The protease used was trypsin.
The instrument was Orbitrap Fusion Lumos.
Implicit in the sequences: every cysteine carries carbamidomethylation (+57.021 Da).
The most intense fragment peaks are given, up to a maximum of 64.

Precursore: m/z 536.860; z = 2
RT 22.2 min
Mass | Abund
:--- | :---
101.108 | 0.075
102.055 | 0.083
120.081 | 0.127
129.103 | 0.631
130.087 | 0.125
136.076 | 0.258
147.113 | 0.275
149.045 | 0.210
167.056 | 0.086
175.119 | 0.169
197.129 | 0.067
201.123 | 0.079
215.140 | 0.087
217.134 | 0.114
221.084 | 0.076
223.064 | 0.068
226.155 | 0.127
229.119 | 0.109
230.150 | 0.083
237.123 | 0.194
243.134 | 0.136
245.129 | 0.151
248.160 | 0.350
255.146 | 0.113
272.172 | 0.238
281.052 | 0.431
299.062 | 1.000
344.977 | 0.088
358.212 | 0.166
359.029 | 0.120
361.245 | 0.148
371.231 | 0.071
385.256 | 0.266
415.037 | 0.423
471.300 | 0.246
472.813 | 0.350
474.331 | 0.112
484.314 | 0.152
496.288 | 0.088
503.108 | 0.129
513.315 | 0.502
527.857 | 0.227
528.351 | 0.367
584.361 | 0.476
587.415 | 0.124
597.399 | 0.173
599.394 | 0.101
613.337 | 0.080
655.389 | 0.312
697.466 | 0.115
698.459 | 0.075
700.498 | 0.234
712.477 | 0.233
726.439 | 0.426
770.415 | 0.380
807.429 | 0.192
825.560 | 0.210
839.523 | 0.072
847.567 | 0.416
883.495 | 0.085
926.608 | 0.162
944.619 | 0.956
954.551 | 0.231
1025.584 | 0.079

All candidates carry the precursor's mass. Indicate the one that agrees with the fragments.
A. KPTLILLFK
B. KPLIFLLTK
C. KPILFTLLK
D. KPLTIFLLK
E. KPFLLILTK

Best fit: E
Counting the matched b and y ions gives 6 for A, 12 for B, 8 for C, 6 for D and 14 for E.

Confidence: firm, 99%
Marked peaks:
101.108 a1
120.081 imm. F
129.103 y1-H2O
130.087 y1-NH3
147.113 y1
226.155 b2
230.150 y2-H2O
248.160 y2
358.212 internal-PFL
361.245 y3
471.300 internal-PFLL
472.813 y8(2+)
474.331 y4
527.857 prec-H2O(2+)
528.351 prec-NH3(2+)
587.415 y5
599.394 b5
697.466 internal-PFLLIL
700.498 y6
712.477 b6
825.560 b7
847.567 y7
926.608 b8
944.619 y8